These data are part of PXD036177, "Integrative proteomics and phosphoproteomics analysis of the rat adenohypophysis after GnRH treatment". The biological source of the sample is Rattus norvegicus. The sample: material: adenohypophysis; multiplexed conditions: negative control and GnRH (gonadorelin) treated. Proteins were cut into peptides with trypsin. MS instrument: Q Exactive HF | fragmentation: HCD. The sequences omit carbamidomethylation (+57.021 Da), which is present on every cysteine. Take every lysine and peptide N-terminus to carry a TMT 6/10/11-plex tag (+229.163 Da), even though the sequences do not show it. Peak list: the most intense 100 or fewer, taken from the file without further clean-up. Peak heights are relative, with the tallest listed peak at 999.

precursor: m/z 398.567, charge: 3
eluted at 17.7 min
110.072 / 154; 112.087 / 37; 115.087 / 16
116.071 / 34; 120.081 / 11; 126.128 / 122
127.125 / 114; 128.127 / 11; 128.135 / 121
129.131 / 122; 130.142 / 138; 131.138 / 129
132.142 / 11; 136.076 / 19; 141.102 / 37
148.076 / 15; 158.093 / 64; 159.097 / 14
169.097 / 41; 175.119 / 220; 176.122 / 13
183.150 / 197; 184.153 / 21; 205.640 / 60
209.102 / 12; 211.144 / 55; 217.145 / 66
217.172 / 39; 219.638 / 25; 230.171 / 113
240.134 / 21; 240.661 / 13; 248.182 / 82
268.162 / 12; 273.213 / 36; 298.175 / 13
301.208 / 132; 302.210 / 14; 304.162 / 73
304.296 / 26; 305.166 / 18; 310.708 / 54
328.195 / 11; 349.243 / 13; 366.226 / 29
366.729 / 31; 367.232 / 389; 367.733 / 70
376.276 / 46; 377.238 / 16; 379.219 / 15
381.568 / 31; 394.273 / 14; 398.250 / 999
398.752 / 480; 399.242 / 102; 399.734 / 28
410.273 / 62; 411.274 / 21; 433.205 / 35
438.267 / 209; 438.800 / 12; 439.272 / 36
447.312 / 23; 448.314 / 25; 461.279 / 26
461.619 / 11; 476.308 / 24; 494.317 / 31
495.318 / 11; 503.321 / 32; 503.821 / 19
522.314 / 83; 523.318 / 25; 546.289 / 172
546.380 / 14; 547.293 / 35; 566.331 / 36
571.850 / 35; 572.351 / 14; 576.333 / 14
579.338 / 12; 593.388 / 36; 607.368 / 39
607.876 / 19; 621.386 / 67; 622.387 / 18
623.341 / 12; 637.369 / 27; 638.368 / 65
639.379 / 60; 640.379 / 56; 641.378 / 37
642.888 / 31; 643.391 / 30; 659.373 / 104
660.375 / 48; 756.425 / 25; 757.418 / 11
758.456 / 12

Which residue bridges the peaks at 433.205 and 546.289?
Observed difference: 113.084. Matching residue: leucine or isoleucine (L/I). Residue mass: 113.084.

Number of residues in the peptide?
Number of residues: 8.

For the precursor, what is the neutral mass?
It is 1192.679 Da, since (m/z − 1.00728) × 3 gives that value.

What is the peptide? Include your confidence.
* AHPLLEER (prob. 0.99)

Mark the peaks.
110.072 [immonium H], 112.087 [immonium R-17], 126.128 [reporter], 127.125 [reporter], 128.127 [reporter], 128.135 [reporter], 129.131 [reporter], 130.142 [reporter], 131.138 [reporter], 132.142 [reporter iso1], 158.093 [y1-17], 159.097 [y1-17 iso1], 175.119 [y1], 176.122 [y1 iso1], 219.638 [b2^2+], 230.171 [cleaved tag], 268.162 [b3^2+], 273.213 [a1], 301.208 [b1], 302.210 [b1 iso1], 304.162 [y2], 305.166 [y2 iso1], 410.273 [a2], 411.274 [a2 iso1], 433.205 [y3], 438.267 [b2], 439.272 [b2 iso1], 546.289 [y4], 547.293 [y4 iso1], 659.373 [y5], 660.375 [y5 iso1], 756.425 [y6]

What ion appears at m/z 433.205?
At m/z 433.205: y3, corresponding to the last 3 residues (EER), charge 1+.

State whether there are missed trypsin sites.
There are none.

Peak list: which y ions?
y1, y2, y3, y4, y5 and y6.

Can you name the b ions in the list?
b1, b2 and b3.